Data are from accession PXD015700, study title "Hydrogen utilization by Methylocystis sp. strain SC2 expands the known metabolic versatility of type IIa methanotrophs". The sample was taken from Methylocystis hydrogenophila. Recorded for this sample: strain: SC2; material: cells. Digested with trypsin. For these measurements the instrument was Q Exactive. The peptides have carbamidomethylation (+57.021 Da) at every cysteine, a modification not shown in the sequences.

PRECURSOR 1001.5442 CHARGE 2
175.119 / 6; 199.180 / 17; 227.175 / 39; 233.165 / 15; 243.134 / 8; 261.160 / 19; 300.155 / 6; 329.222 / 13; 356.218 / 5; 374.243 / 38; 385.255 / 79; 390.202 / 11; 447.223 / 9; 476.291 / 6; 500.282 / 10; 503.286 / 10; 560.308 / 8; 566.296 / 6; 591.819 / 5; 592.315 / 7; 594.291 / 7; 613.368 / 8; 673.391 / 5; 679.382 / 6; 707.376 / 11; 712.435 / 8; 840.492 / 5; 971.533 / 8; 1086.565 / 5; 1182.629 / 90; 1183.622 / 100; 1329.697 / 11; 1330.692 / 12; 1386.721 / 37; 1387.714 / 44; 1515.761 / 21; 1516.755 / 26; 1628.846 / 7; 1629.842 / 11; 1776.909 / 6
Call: ILFLEGFPNMQVLDPLR
ID confidence: 99%
Modifications: none; Chemical formula: C94H148N22O24S; Mass error: -1.0 ppm; Intensity explained: 77%; Bonds covered: 13 of 16; Neutral mass: 2001.074 Da; Order taken from the database: P8-N9, P15-L16
Peak annotations:
175.119 / 6 = y1; 199.180 / 17 = a2; 227.175 / 39 = b2; 233.165 / 15 = internal-LF-CO; 243.134 / 8 = internal-LE; 261.160 / 19 = internal-LF; 300.155 / 6 = internal-LEG; 329.222 / 13 = unassigned; 356.218 / 5 = unassigned; 374.243 / 38 = b3; 385.255 / 79 = y3; 390.202 / 11 = internal-FLE; 447.223 / 9 = internal-FLEG; 476.291 / 6 = unassigned; 500.282 / 10 = y4; 503.286 / 10 = internal-LFLE; 560.308 / 8 = unassigned; 566.296 / 6 = unassigned; 591.819 / 5 = y10^2+; 592.315 / 7 = y10^2+ 13C; 594.291 / 7 = unassigned; 613.368 / 8 = y5; 673.391 / 5 = b6; 679.382 / 6 = unassigned; 707.376 / 11 = unassigned; 712.435 / 8 = y6; 840.492 / 5 = y7; 971.533 / 8 = y8; 1086.565 / 5 = unassigned; 1182.629 / 90 = y10; 1183.622 / 100 = unassigned; 1329.697 / 11 = y11; 1330.692 / 12 = y11 13C; 1386.721 / 37 = y12; 1387.714 / 44 = y12 13C; 1515.761 / 21 = y13; 1516.755 / 26 = y13 13C; 1628.846 / 7 = y14; 1629.842 / 11 = y14 13C; 1776.909 / 6 = unassigned